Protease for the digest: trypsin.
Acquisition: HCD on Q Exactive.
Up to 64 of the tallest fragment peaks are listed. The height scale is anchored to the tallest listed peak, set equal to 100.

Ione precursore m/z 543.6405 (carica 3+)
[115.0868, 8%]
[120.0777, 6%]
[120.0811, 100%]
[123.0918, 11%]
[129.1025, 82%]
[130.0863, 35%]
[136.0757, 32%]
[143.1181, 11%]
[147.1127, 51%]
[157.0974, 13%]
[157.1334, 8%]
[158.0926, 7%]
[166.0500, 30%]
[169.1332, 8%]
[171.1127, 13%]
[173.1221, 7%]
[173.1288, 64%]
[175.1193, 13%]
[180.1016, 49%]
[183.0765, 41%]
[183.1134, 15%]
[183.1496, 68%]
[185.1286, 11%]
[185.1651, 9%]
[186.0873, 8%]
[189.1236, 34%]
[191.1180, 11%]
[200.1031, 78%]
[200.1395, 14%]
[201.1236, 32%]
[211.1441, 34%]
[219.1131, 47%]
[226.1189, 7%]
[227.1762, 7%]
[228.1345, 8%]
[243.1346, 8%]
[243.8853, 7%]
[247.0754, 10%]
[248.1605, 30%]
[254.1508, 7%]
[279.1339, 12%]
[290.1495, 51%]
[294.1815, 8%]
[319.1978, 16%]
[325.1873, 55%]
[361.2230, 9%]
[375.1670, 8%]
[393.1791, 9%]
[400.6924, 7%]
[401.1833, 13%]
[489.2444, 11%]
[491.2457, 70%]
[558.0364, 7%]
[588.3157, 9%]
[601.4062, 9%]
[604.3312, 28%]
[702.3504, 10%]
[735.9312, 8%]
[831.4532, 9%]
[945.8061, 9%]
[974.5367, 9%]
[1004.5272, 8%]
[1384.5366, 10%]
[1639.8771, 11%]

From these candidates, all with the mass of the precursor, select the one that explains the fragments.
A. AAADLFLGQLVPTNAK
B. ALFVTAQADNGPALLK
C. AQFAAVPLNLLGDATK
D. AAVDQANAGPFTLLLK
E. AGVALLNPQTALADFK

C, peptide AQFAAVPLNLLGDATK. Count of matched b and y ions: 1 for A, 2 for B, 9 for C, 1 for D and 3 for E.

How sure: firm
Fragment annotation: 120.08 (F immonium); 129.10 (y1-H2O); 130.09 (y1-NH3); 147.11 (y1); 183.08 (b2-NH3); 200.10 (b2); 248.16 (y2); 290.15 (int. FAA); 319.20 (y3); 325.19 (int. PLN); 401.18 (b4-NH3); 489.24 (b5); 491.25 (y5); 588.32 (b6); 604.33 (y6); 831.45 (y8)